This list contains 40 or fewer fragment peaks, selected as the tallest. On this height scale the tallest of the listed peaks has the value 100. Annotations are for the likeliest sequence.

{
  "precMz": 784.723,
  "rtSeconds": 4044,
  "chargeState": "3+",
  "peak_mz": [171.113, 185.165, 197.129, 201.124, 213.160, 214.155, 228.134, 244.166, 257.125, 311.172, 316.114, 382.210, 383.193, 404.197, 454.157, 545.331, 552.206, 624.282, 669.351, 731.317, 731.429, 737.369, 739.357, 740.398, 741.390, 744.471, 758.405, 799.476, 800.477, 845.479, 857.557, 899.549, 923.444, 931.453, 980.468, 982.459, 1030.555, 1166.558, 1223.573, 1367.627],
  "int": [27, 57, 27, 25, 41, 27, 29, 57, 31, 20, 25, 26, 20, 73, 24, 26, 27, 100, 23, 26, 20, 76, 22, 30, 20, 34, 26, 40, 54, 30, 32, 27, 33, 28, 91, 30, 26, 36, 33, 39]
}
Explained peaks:
y2 244.166
y3 404.197
y5 624.282
y6 737.369
y7 923.444
y8 980.468
y9 1166.558
y10 1223.573
y12 1367.627
b8 758.405
b3-H2O 311.172
b4-H2O 382.210
b4-NH3 383.193
b7-H2O 669.351
b8-H2O 740.398
a2 214.155
internal-VA 171.113
internal-LS 201.124
internal-VQ 228.134
Hits:
- QLSASTVAVQGSGWGWLGYC[+57.0215]PK (prob. 0.90)
Modifications: carbamidomethylation on C20; Elemental formula: C106H158N28O31S; Monoisotopic mass: 2351.1369 Da; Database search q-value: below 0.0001

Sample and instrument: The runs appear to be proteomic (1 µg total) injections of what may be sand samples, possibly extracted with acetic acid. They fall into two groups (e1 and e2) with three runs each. The protease used was trypsin. Fragmentation mode: HCD.